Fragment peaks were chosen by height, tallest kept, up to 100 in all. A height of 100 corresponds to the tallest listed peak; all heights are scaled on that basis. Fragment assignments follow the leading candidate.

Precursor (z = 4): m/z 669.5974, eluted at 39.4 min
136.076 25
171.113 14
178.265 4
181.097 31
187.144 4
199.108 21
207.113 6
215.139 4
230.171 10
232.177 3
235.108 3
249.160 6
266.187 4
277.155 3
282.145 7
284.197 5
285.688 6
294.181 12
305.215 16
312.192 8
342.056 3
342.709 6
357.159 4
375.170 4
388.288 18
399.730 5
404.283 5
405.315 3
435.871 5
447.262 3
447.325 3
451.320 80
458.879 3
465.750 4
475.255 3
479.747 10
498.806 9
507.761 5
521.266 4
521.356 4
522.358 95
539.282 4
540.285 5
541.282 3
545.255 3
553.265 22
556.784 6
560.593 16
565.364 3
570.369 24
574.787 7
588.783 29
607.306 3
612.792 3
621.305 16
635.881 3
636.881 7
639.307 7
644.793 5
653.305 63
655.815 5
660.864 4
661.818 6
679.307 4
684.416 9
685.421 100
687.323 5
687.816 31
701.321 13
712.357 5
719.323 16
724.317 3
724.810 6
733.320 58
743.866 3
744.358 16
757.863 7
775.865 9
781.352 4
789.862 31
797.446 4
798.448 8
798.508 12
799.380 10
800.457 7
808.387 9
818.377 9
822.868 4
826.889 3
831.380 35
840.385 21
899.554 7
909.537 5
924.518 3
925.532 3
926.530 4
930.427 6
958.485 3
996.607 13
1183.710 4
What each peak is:
y1 +K[TMTpro]: 451.320
y2 +A: 522.358
y3 +Y: 685.421
y4 +I: 798.508
y5 +T: 899.554
y6 +P: 996.607
y6++: 498.806
b2 +K[TMTpro]H: 570.369
b2++: 285.688
b3 +N: 684.416
b3++: 342.709
b4 +N: 798.448
b4++: 399.730
b5 +C[Carbamidomethyl]: 958.485
b5++: 479.747
b6++ +M[Oxidation]: 553.265
b7++ +A: 588.783
b8++ +E: 653.305
b8+++: 435.871
b9++ +C[Carbamidomethyl]: 733.320
b10++ +L: 789.862
b11++ +T: 840.385
b11+++: 560.593
b8-NH3++: 644.793
b9-H2O++: 724.317
b9-NH3++: 724.810
b10-NH3++: 781.352
b11-H2O++: 831.380
b13-H2O++: 930.427
a1: 405.315
internal TP-CO: 171.113
internal TP-H2O: 181.097
internal LT-CO: 187.144
internal TP: 199.108
internal YA-CO: 207.113
internal LT: 215.139
internal YA: 235.108
internal IY-CO: 249.160
internal IY: 277.155
internal LTP-H2O: 294.181
internal LTP: 312.192
internal C[Carbamidomethyl]LT-H2O: 357.159
internal C[Carbamidomethyl]LT: 375.170
internal PTIY: 475.255
imm(Y): 136.076
cleaved tag: 305.215
Plausible peptides:
1. K[TMTpro]HNNC[Carbamidomethyl]M[Oxidation]AEC[Carbamidomethyl]LTPTIYAK[TMTpro] (prob. 90%)
2. [TMTpro]-KHNNC[Carbamidomethyl]M[Oxidation]AEC[Carbamidomethyl]LTPTIYAK[TMTpro] (prob. 10%)
Too few site-determining ions to place the modification firmly.
PTMs: a TMTpro tag on K1, carbamidomethylation on C5, oxidation on M6, carbamidomethylation on C9 and a TMTpro tag on K17
Elemental formula: C102[13C]14H189N27[15N]4O34S3
Calculated mass: 2674.3526 Da
Mass error: +2.9 ppm
Species: Mus musculus

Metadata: Sample organism: Mus musculus. Sample details: material: heart. Peptides were generated by digestion with trypsin. Run on Orbitrap Fusion Lumos, fragmented with HCD.